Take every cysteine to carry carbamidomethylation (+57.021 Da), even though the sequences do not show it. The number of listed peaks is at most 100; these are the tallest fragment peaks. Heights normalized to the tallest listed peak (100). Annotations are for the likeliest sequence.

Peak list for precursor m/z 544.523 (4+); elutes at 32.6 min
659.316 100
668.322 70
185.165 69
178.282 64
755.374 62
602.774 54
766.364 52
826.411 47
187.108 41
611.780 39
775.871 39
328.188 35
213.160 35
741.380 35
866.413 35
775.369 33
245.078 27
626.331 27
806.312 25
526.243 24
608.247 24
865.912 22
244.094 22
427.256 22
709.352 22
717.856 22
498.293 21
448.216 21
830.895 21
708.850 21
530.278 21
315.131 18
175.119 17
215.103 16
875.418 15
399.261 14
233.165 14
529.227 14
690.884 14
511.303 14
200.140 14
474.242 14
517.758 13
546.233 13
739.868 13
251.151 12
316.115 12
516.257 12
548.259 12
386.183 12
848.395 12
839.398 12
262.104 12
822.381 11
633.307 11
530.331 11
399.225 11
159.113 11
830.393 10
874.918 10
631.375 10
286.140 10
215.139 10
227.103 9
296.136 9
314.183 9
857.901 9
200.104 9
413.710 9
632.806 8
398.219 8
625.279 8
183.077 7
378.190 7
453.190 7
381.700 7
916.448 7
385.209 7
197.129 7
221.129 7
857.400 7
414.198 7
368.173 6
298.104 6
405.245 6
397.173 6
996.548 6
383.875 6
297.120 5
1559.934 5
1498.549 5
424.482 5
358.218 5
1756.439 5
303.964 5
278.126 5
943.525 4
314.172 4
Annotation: [(175.119, "y1+"), (448.216, "y4+"), (608.247, "y5+"), (611.780, "y10++"), (668.322, "y11++"), (717.856, "y12++"), (775.369, "y13++"), (839.398, "y14++"), (874.918, "y15++"), (516.257, "y18++++"), (213.160, "b2+"), (328.188, "b3+"), (427.256, "b4+"), (498.293, "b5+"), (741.380, "b7+"), (806.312, "y7-H2O+"), (546.233, "y9-H2O++"), (602.774, "y10-H2O++"), (659.316, "y11-H2O++"), (708.850, "y12-H2O++"), (766.364, "y13-H2O++"), (830.393, "y14-H2O++"), (865.912, "y15-H2O++"), (185.165, "a2+"), (399.261, "a4+"), (187.108, "internal VD-CO"), (200.104, "internal AQ"), (215.103, "internal VD"), (244.094, "internal QD"), (286.140, "internal DVA"), (314.172, "internal VDV"), (315.131, "internal AQD"), (385.209, "internal VDVA"), (414.198, "internal DVAQ"), (709.352, "y12-H2O++ 13C"), (775.871, "y13++ 13C"), (866.413, "y15-H2O++ 13C"), (875.418, "y15++ 13C")]
Top hit: LVDVAQDVIIRETDCGTDR
Confidence: 99%
Elemental formula: C89H151N27O34S; Monoisotopic mass: 2174.0637 Da; Intensity explained: 58%; Residues whose order the peaks leave open: I10-D14, G16-D18

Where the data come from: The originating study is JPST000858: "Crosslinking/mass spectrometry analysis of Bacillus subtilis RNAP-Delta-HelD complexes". Sample conditions: organism: Bacillus subtilis; material: purified RNA polymerase complex; genotype: RNAP from helD and rpoE (delta) deletion strain; treatment: delta and HelD added; extract: SEC-enriched crosslinked peptides; fraction: SEC fraction 8. Proteolysis: trypsin. What were the spectra measured on? Orbitrap Fusion Lumos.